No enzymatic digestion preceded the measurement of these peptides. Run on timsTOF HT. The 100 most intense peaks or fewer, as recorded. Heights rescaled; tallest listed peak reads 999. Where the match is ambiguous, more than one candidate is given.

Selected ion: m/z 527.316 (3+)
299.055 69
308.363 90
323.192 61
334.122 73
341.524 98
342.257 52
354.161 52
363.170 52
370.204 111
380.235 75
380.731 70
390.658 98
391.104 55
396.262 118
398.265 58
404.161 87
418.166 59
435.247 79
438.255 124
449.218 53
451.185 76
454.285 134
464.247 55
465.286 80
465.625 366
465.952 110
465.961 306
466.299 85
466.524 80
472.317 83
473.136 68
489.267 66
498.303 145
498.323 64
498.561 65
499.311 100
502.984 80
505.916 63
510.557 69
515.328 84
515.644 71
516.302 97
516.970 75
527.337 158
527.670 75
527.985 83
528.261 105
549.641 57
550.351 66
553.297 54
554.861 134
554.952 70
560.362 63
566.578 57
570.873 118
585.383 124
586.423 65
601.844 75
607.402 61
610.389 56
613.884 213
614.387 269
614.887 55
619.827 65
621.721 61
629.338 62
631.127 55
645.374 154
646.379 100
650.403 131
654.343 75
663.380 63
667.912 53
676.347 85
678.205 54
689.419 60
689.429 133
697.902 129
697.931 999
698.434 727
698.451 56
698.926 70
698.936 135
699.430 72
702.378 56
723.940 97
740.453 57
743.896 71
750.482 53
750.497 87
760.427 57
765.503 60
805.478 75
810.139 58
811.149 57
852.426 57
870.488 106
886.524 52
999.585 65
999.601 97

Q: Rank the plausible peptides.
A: GQPAKVLQLFKTLH
Est. probability: 99%

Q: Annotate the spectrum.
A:
ion	m/z
y5++	323.192
y3+	370.204
PAKV internal	396.262
y7-NH3++	435.247
y12+++	465.625
y12+++ isotope	465.961
y12+++ 2nd isotope	466.299
y4+	498.303
y4+ isotope	499.311
y10++	613.884
y10++ isotope	614.387
y10++ 2nd isotope	614.887
y5+	645.374
y5+ isotope	646.379
y12-NH3++	689.419
y12++	697.931
y12++ isotope	698.434
y12++ 2nd isotope	698.936
y6-H2O+	740.453
y7+	886.524
y8+	999.601